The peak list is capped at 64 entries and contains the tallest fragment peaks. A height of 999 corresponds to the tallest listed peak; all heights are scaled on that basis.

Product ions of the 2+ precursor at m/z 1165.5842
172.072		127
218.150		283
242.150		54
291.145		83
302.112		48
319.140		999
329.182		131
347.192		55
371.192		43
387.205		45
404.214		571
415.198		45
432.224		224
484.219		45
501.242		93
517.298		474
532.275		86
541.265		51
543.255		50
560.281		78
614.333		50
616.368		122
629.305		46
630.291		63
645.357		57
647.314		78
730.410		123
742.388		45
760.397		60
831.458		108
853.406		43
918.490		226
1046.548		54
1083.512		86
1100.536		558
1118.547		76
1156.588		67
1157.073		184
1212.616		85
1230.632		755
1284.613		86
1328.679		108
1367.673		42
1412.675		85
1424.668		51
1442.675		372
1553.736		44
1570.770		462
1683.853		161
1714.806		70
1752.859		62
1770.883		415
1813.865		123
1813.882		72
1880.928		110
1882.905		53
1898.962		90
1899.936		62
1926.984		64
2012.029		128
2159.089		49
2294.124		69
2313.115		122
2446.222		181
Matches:
1. NGFIQSLKDD[-18.0106]PSQSTNVLGEAK | 45%
2. NGFIQSLKD[-18.0106]DPSQSTNVLGEAK | 45%
The site of the modification is ambiguous.
Neutral mass: 2329.154 Da
Fragment matches (best match):
172.072		127 "b(2)"
218.150		283 "y(2)"
242.150		54 "internal IQ"
291.145		83 "a(3)"
302.112		48 "b(3)-17"
319.140		999 "b(3)"
329.182		131 "y(3)-18"
347.192		55 "y(3)"
371.192		43 "internal LGEA"
387.205		45 "unknown"
404.214		571 "y(4)"
415.198		45 "b(4)-17"
432.224		224 "b(4)"
484.219		45 "unknown"
501.242		93 "unknown"
517.298		474 "y(5)"
532.275		86 "unknown"
541.265		51 "unknown"
543.255		50 "b(5)-17"
560.281		78 "b(5)"
614.333		50 "unknown"
616.368		122 "y(6)"
629.305		46 "b(6)-18"
630.291		63 "b(6)-17"
645.357		57 "unknown"
647.314		78 "b(6)"
730.410		123 "y(7)"
742.388		45 "b(7)-18"
760.397		60 "b(7)"
831.458		108 "y(8)"
853.406		43 "unknown"
918.490		226 "y(9)"
1046.548		54 "y(10)"
1083.512		86 "b(10)-17"
1100.536		558 "b(10)"
1118.547		76 "unknown"
1156.588		67 "p-18^2"
1157.073		184 "p-17^2"
1212.616		85 "y(12)-18"
1230.632		755 "y(12)"
1284.613		86 "b(12)"
1328.679		108 "unknown"
1367.673		42 "unknown"
1412.675		85 "b(13)"
1424.668		51 "y(14)-18"
1442.675		372 "y(14)"
1553.736		44 "y(15)-17"
1570.770		462 "y(15)"
1683.853		161 "y(16)"
1714.806		70 "b(16)"
1752.859		62 "unknown"
1770.883		415 "y(17)"
1813.865		123 "b(17)"
1813.882		72 "unknown"
1880.928		110 "y(18)-18"
1882.905		53 "unknown"
1898.962		90 "unknown"
1899.936		62 "unknown"
1926.984		64 "unknown"
2012.029		128 "y(19)"
2159.089		49 "y(20)"
2294.124		69 "unknown"
2313.115		122 "unknown"
2446.222		181 "unknown"

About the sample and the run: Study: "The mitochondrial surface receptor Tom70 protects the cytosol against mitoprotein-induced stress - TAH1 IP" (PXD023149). Taxonomy: Saccharomyces cerevisiae. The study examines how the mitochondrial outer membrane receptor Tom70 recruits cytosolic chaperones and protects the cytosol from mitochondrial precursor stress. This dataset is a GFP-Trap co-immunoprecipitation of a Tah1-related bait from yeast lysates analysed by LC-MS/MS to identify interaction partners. The sample: material: cell lysate; extract: GFP-Trap immunoprecipitate. Digestion enzyme: trypsin. Run on Q Exactive HF. These are deconvoluted peaks, so an ion of higher charge, the precursor included, can appear at its 1+ m/z.